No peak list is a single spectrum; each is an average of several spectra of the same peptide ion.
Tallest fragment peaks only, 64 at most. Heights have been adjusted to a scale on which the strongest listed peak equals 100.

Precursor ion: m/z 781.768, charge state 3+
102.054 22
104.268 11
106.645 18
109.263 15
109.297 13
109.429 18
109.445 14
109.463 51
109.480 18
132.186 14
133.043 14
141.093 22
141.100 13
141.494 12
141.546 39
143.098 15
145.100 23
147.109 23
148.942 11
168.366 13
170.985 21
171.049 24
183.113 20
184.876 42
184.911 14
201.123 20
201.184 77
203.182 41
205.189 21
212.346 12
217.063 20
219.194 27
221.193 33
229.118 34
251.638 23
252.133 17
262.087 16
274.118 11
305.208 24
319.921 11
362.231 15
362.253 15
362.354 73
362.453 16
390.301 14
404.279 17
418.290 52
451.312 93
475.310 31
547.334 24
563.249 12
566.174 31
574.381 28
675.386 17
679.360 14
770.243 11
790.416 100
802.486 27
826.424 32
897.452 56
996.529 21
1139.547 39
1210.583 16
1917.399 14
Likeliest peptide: [iTRAQ8plex]-IEGADFSDAVIDLLQ[Deamidated]K[iTRAQ8plex], probable
Elemental formula: C91[13C]14H171N23[15N]2O34 | Share of listed intensity explained: 26% | Cleavages seen: 7 of 15 | From protein: Thylakoid lumenal protein TL20.3, chloroplastic (TL20.3, Q8H1Q1) | Location: 201-216 | Stretches of unproven order: G3-A4, F6-D8, V10-Q15
Peak assignments: 102.054 immonium E, 305.208 cleaved tag, 390.301 a1, 418.290 b1, 451.312 y1, 547.334 b2, 675.386 b4, 790.416 b5, 826.424 y12-NH3(2+), 1139.547 b8, 1210.583 b9

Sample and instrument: The sample comes from Arabidopsis thaliana. Method used for fragmentation: HCD.